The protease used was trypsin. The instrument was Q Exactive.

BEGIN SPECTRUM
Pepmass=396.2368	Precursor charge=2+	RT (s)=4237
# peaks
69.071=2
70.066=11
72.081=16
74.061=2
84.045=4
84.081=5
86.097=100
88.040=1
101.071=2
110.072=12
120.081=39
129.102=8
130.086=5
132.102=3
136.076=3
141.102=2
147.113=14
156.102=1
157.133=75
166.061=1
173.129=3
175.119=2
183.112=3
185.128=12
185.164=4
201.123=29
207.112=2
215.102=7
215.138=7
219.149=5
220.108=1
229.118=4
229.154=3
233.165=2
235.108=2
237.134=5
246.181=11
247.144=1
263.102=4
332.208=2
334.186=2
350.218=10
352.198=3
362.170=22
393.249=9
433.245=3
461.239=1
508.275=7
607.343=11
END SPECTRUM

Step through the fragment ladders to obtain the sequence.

The precursor, m/z 396.2368 with charge state 2+, has neutral mass 790.459 Da.

y series read C-terminus first; origin at water plus a proton (19.018):
y1 147.113: +128.095 = K
y2 246.181: +99.068 = V
y3 393.249: +147.068 = F
y4 508.275: +115.026 = D
y5 607.343: +99.068 = V
The last y ion falls 184.12 short of MH+, which corresponds to a gap (could be A + L/I, in either order)

Together the steps give <gap 184.12>VDFVK, with each open stretch written as its mass.

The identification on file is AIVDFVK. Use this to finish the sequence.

- AI: calculated 184.121, observed 184.12
Its calculated mass is 790.459 Da, and the precursor gives 790.459.

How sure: good
Fragment assignments: 86.097 = imm L/I; 157.133 = a2; 120.081 = imm F; 362.170 = internal VDF; 72.081 = imm V; 147.113 = y1; 185.128 = b2; 607.343 = y5; 246.181 = y2; 393.249 = y3; 129.102 = y1-H2O; 215.102 = internal VD; 508.275 = y4; 130.086 = y1-NH3; 84.081 = imm K-NH3; 219.149 = internal FV-CO; 263.102 = internal DF; 229.154 = y2-NH3; 235.108 = internal DF-CO; 247.144 = internal FV; 88.040 = imm D; 461.239 = internal VDFV